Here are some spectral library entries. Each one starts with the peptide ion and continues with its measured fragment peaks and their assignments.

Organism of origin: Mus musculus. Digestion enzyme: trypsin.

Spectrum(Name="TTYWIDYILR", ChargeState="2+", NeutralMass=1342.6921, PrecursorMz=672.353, mz_values=[110.072,112.076,116.071,120.081,129.102,130.065,130.086,136.076,143.118,147.113,157.097,159.076,159.091,171.113,175.107,175.120,185.092,187.086,191.081,199.181,203.102,215.138,225.158,228.134,229.117,233.164,237.123,258.144,271.175,272.125,272.176,276.155,288.203,299.207,300.170,304.129,322.155,342.202,348.155,350.149,366.166,383.205,385.207,389.239,392.181,401.286,481.259,490.288,552.247,564.350,578.261,611.315,629.324,663.367,676.366,679.377,789.452,792.461,902.533,978.540,1017.561,1116.631,1141.603,1173.652], intensity_values=[5,4,8,13,26,3,25,100,39,6,14,3,20,19,23,10,16,4,14,4,21,3,3,21,3,3,7,4,4,5,6,4,5,11,3,4,18,4,28,16,7,3,3,7,7,4,3,14,4,46,3,3,3,4,19,56,13,83,9,80,27,3,48,13], label=["","","","","","","","Imm-Y","","","","","Imm-W","","a2","y1","b2-H2O","","","","b2","","","","internal ID","","","","y2-NH3","","internal WI-CO","","y2","","internal WI","","internal YW-CO","","b3-H2O","internal YW","b3","","","","internal IDY","y3","y7-NH3(2+)","","b4","y4","internal YWID","","","","","y5","","y6","","y7","","","y8",""])
Probability: 0.99